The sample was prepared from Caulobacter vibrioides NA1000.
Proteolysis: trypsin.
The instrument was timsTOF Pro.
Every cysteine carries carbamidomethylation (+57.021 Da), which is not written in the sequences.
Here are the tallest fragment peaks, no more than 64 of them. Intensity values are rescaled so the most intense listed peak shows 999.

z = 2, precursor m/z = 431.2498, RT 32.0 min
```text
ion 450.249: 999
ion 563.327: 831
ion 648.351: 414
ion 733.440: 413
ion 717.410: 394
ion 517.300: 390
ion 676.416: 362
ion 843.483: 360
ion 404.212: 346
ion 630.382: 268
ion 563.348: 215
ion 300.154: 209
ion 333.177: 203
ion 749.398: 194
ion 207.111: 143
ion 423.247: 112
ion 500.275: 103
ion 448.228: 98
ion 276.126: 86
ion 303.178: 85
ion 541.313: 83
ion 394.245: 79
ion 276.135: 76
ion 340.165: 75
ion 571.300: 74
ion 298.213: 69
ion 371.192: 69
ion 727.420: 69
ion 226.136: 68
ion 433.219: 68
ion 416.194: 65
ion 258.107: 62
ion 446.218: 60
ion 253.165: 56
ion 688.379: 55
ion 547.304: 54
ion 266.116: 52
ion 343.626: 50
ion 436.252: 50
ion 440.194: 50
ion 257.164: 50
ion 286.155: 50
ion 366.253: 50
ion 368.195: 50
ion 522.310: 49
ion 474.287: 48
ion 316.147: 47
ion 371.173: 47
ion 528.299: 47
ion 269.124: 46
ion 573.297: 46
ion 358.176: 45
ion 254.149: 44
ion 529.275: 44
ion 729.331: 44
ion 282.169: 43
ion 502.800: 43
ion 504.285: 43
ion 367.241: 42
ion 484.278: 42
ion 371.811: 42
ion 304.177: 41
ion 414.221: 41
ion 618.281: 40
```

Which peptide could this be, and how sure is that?
QGLLFQR
Confidence: 0.99

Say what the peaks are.
y4^2 282.169
y2-NH3 286.155
y2 303.178
b4-H2O 394.245
y3-NH3 433.219
y3 450.249
b5-H2O 541.313
y4 563.327
y5 676.416
y6 733.440